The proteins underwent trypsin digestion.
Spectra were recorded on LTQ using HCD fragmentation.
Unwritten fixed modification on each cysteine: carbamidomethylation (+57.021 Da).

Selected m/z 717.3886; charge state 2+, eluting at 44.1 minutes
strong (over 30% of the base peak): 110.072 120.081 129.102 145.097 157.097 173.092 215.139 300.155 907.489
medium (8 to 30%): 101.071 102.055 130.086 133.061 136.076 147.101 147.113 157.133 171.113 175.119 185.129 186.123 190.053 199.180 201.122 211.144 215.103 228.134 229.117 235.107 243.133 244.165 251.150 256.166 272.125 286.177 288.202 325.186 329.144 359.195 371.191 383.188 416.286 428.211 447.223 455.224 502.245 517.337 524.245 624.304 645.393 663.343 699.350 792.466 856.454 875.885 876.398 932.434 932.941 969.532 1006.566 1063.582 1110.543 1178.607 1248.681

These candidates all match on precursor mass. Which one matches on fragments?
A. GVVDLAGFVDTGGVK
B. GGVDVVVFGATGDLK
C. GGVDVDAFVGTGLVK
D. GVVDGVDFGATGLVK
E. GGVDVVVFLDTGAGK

D.

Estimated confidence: 99%
Marked peaks:
- a_2, 129.102
- imm. F, 120.081
- y_9, 907.489
- b_2, 157.097
- y_12, 1178.607
- y_1, 147.113
- internal-VDG, 272.125
- y_7, 645.393
- y_11, 1063.582
- y_8, 792.466
- b_3, 256.166
- y_1-NH3, 130.086
- b_4, 371.191
- b_7-H2O, 624.304
- y_5, 517.337
- b_5, 428.211
- y_4, 416.286
- y_10, 1006.566